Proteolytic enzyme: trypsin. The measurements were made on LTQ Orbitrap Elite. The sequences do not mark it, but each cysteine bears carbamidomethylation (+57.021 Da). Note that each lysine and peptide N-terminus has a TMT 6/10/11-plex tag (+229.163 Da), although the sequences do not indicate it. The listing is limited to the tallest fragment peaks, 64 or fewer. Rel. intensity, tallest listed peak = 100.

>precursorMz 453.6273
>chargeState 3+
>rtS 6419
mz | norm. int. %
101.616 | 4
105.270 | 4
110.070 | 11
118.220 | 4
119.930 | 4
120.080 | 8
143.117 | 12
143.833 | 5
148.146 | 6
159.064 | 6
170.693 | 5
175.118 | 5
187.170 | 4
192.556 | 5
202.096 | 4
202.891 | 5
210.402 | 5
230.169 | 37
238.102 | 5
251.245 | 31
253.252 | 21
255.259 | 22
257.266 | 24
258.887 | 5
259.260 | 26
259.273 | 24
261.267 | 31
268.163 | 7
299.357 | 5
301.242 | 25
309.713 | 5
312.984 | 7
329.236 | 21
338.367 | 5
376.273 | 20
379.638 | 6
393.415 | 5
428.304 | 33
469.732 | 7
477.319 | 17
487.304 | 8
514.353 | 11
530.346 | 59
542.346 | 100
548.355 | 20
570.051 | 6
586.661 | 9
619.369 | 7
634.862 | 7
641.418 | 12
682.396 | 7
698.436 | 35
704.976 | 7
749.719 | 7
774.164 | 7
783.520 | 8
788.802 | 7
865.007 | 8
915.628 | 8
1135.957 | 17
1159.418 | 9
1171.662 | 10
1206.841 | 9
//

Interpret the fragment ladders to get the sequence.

From precursor m/z 453.6273 and charge 3+, the neutral mass comes to 1357.860 Da.

Reading the y ions from the C-terminus, with water plus a proton (19.018) as the start:
y1 376.273: +357.255 = K(+229.16)
y2 477.319: +101.046 = T
y3 548.355: +71.036 = A
The last y ion falls 810.51 short of MH+, which corresponds to a gap of unknown composition

In the b series, reading runs from the N-terminus and begins at a proton (1.007):
b1 329.236: +328.229 = V with the terminal +229.16
b2 428.304: +99.068 = V
b3 542.346: +114.042 = N
b4 641.418: +99.072 = V
b5 698.436: +57.018 = G

From b 698.436, y 548.355 and the neutral mass: 113.08 = L/I

matched_peptide = VVNVGIATK; calculated_mass = 1357.870 Da. The ladders do not distinguish L from I.

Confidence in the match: confident
Fragment matches: 230.17 intact tag | 301.24 a1 | 329.24 b1 | 376.27 y1 | 428.30 b2 | 477.32 y2 | 514.35 a3 | 530.35 y3-H2O | 542.35 b3 | 548.36 y3 | 641.42 b4 | 698.44 b5